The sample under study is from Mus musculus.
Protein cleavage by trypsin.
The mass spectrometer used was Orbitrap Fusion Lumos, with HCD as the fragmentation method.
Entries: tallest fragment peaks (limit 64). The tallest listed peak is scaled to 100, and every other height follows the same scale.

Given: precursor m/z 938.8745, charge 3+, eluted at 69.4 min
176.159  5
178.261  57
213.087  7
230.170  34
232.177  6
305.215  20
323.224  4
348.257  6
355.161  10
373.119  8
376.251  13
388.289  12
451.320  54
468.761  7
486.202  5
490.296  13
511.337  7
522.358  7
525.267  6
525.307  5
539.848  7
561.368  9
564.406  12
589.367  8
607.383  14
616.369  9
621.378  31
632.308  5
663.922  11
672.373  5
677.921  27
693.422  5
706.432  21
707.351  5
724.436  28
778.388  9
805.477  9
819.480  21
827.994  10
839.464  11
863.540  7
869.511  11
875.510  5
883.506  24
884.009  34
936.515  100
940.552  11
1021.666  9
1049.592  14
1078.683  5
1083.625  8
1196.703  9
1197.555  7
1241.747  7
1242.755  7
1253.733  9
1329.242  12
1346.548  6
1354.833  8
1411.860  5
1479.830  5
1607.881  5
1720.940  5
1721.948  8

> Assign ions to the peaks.
y5: 936.515
y1: 451.320
b11 2+ isotope: 884.009
b6 2+: 621.378
y3: 724.436
b7 2+: 677.921
b11 2+: 883.506
b8 2+: 706.432
b10 2+: 819.480
whole tag: 305.215
y6: 1049.592
b1: 376.251
b2: 490.296
y2: 564.406
y4: 839.464
PEQ internal: 355.161
b4: 1021.666
a3: 561.368
b3: 589.367
b7: 1354.833
PDC[Carbamidomethyl] internal: 373.119
y5 2+: 468.761
b6 isotope: 1242.755
b6: 1241.747
b4 2+: 511.337
b5 2+: 539.848
PD internal: 213.087
a1: 348.257
b8: 1411.860
y6 2+: 525.307
LPDC[Carbamidomethyl] internal: 486.202
b5: 1078.683

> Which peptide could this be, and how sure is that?
[TMTpro]-ANVK[TMTpro]GYLGPEQLPDC[Carbamidomethyl]LK[TMTpro] - 0.99

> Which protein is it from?
Malate dehydrogenase, mitochondrial (Mdh2, P08249), residues 75 to 91.